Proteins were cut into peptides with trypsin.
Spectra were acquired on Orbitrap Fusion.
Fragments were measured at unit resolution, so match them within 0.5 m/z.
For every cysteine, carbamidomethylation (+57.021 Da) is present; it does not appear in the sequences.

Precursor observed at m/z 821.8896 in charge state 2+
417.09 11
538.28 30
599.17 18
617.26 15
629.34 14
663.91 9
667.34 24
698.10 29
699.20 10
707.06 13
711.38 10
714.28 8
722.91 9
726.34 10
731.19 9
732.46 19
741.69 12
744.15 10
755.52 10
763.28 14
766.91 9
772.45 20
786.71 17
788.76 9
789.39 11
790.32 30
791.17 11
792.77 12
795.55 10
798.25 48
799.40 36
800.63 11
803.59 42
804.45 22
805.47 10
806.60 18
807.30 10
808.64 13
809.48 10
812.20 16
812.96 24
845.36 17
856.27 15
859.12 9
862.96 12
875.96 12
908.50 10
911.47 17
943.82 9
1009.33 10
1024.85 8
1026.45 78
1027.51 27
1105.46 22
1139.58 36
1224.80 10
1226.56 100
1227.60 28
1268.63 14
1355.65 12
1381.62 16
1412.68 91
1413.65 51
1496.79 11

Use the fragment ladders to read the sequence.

The precursor has m/z 821.8896 and charge 2+, which gives a neutral mass of 1641.765 Da.

Starting from water plus a proton (19.018), the y series reads from the C-terminus:
y? 538.28: +519.26 = a gap, left open
y? 667.34: +129.06 = E
y? 798.25: +130.91 = M
y? 911.47: +113.22 = L/I
y? 1026.45: +114.98 = D
y? 1139.58: +113.13 = L/I
y? 1226.56: +86.98 = S
y? 1355.65: +129.09 = E
y? 1412.68: +57.03 = G
End of the y ladder to MH+: 230.09 = a gap consistent with D + D, or E + T, or M + V

b ions in order from the N-terminus, measured from a proton (1.007):
b? 417.09: +416.08 = a gap, left open
b? 617.26: +200.17 = a gap consistent with A + E, or L/I + S, or T + V
b? 732.46: +115.20 = D
b? 845.36: +112.90 = L/I
b? 1105.46: +260.10 = a gap consistent with E + M, or F + L/I, or L/I + M(+15.99), or P + Y
b? 1268.63: +163.17 = Y
b? 1381.62: +112.99 = L/I
b? 1496.79: +115.17 = D
Delta mass, final b ion to full peptide (MH+ minus water): 127.97 = K/Q

What the steps support is (230.09 Da)GESLDLMEYLD(K/Q); they leave the rest open. L stands for leucine or isoleucine, which have the same mass.

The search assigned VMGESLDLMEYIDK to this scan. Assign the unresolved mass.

- VM: calculated 230.109, observed 230.09
Calculated mass 1641.763 Da; observed 1641.765 Da.

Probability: 99%
Ions assigned:
538.28 → y4
667.34 → y5
798.25 → y6
911.47 → y7
1026.45 → y8
1139.58 → y9
1226.56 → y10
1355.65 → y11
1412.68 → y12
707.06 → y12++
772.45 → y13++
417.09 → b4
617.26 → b6
732.46 → b7
845.36 → b8
1105.46 → b10
1268.63 → b11
1381.62 → b12
1496.79 → b13
714.28 → b7-H2O
812.96 → p-H2O++
1027.51 → y8 isotope
1227.60 → y10 isotope
1413.65 → y12 isotope